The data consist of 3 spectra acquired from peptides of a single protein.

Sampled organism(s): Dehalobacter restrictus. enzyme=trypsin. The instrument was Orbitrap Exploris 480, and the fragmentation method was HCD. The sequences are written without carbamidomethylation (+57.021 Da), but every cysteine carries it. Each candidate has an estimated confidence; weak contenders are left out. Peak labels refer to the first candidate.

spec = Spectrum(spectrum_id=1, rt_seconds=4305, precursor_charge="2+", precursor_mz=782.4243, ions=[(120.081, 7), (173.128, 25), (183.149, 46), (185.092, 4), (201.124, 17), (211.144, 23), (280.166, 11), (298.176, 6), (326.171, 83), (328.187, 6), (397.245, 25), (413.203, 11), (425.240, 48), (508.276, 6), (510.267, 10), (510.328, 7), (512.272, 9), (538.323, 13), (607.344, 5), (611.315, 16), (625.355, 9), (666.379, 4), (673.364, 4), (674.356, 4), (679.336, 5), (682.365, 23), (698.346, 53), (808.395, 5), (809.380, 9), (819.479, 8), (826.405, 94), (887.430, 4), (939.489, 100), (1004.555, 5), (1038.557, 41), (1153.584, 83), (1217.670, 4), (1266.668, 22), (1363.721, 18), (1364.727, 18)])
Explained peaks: 120.081 imm. F | 173.128 a(2) | 183.149 int. PL-CO | 185.092 int. SP | 201.124 b(2) | 211.144 int. PL | 280.166 b(3)-H2O | 298.176 b(3) | 326.171 int. PLD | 328.187 int. LDV | 413.203 int. SPLD | 425.240 int. PLDV | 508.276 b(5)-H2O | 510.267 y(4) | 538.323 int. PLDVI | 607.344 b(6)-H2O | 611.315 y(5) | 625.355 b(6) | 666.379 int. PLDVIQ | 673.364 y(12)-H2O²⁺ | 682.365 y(12)²⁺ | 698.346 y(6) | 808.395 y(7)-H2O | 809.380 y(7)-NH3 | 826.405 y(7) | 939.489 y(8) | 1038.557 y(9) | 1153.584 y(10) | 1266.668 y(11) | 1363.721 y(12) | 1364.727 y(12) iso1
Assignment: LSPLDVIQSTSTRF
Confidence: 0.99
Not ruled out: n/a

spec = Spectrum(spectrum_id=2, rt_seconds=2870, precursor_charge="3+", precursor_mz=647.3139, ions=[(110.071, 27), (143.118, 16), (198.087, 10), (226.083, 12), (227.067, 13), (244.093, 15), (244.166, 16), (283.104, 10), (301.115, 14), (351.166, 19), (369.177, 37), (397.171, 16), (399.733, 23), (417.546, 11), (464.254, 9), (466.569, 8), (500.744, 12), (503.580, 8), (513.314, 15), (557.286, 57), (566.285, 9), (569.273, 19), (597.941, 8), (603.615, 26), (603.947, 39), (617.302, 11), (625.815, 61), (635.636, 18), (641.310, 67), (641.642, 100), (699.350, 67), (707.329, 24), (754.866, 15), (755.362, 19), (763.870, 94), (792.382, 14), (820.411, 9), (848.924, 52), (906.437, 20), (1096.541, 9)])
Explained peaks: 110.071 imm. H | 226.083 b(2)-H2O | 227.067 b(2)-NH3 | 244.093 b(2) | 283.104 b(3)-H2O | 301.115 b(3) | 397.171 b(4)-NH3 | 399.733 y(6)²⁺ | 464.254 y(7)²⁺ | 513.314 y(4) | 557.286 y(9)²⁺ | 566.285 y(14)³⁺ | 617.302 y(10)-NH3²⁺ | 625.815 y(10)²⁺ | 641.310 prec-H2O³⁺ | 641.642 prec-NH3³⁺ | 699.350 y(11)²⁺ | 754.866 y(12)-H2O²⁺ | 755.362 y(12)-NH3²⁺ | 763.870 y(12)²⁺ | 820.411 y(13)²⁺ | 848.924 y(14)²⁺ | 906.437 y(15)²⁺ | 1096.541 y(9)-NH3
Assignment: QDGIEFHGEEERPQRL
Confidence: 0.99
Not ruled out: n/a

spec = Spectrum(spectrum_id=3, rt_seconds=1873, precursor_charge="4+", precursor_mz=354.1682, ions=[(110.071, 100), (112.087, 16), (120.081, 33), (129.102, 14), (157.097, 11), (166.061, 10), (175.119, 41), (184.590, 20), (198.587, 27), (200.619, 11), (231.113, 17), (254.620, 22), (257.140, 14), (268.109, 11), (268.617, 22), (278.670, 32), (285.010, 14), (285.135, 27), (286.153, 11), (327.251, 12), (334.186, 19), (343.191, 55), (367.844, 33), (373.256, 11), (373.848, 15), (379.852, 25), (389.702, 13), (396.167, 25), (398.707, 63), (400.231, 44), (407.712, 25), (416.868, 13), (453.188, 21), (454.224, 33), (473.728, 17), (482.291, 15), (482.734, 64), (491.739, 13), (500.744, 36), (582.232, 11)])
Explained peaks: 110.071 imm. H | 112.087 imm. R-NH3 | 120.081 imm. F | 175.119 y(1) | 198.587 b(3)-H2O²⁺ | 200.619 y(3)²⁺ | 257.140 int. FH-CO | 278.670 y(4)²⁺ | 285.135 int. FH | 286.153 y(2)-NH3 | 334.186 y(5)-H2O²⁺ | 343.191 y(5)²⁺ | 379.852 y(9)³⁺ | 396.167 b(3)-H2O | 398.707 y(6)-H2O²⁺ | 400.231 y(3) | 407.712 y(6)²⁺ | 453.188 b(4)-H2O | 491.739 y(8)-H2O²⁺ | 500.744 y(8)²⁺ | 582.232 b(5)-H2O
Assignment: EFHGEEERPQR
Confidence: 0.99
Not ruled out: n/a

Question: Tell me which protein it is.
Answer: AsnC family transcriptional regulator (GQ588_09330, A0A857DJD6).

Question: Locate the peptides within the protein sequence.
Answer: LSPLDVIQSTSTRF (126-139), QDGIEFHGEEERPQRL (146-161), EFHGEEERPQR (150-160).

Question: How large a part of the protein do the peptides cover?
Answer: 30 of its 165 residues (18%).